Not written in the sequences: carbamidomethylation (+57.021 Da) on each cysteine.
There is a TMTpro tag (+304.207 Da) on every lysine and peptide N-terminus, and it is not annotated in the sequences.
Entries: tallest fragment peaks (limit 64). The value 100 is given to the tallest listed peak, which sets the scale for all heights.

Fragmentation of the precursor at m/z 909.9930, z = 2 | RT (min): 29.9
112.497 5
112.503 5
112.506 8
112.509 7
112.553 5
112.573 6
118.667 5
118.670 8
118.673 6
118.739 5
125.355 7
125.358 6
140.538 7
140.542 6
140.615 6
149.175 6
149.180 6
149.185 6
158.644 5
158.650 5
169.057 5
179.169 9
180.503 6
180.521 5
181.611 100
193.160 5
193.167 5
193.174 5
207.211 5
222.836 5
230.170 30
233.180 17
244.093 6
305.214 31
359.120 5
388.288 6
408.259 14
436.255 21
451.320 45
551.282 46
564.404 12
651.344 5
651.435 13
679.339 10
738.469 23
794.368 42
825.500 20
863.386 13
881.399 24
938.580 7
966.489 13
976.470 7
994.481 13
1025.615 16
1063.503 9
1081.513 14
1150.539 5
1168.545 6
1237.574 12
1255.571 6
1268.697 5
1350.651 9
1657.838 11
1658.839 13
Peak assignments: [(244.093, "internal DQ"), (305.214, "cleaved tag"), (359.120, "internal DQD"), (408.259, "a1"), (436.255, "b1"), (451.320, "y1"), (551.282, "b2"), (564.404, "y2"), (651.344, "a3"), (651.435, "y3"), (679.339, "b3"), (738.469, "y4"), (794.368, "b4"), (825.500, "y5"), (863.386, "b5-H2O"), (881.399, "b5"), (938.580, "y6"), (966.489, "a6"), (976.470, "b6-H2O"), (994.481, "b6"), (1025.615, "y7"), (1063.503, "b7-H2O"), (1081.513, "b7"), (1150.539, "b8-H2O"), (1168.545, "b8"), (1237.574, "b9-H2O"), (1255.571, "b9"), (1268.697, "y9"), (1350.651, "b10-H2O")]
Ranked matches:
* MDQDSLSSSLK | 99%
Mods: only the fixed ones | Molecular formula: C64[13C]14H133N15[15N]4O27S | Mass error: +1.3 ppm | Cleavages seen: 10 of 10 | From protein: Squalene synthase (FDFT1, P37268) | Position in protein: 31-41 | Neutral mass: 1817.971 Da | Order not fixed by the main ion series: none

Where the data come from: Organism of origin: Homo sapiens. Sample conditions: material: Merkel cell carcinoma cells. Digestion protease: trypsin. Precursors were fragmented using HCD; instrument: Orbitrap Eclipse.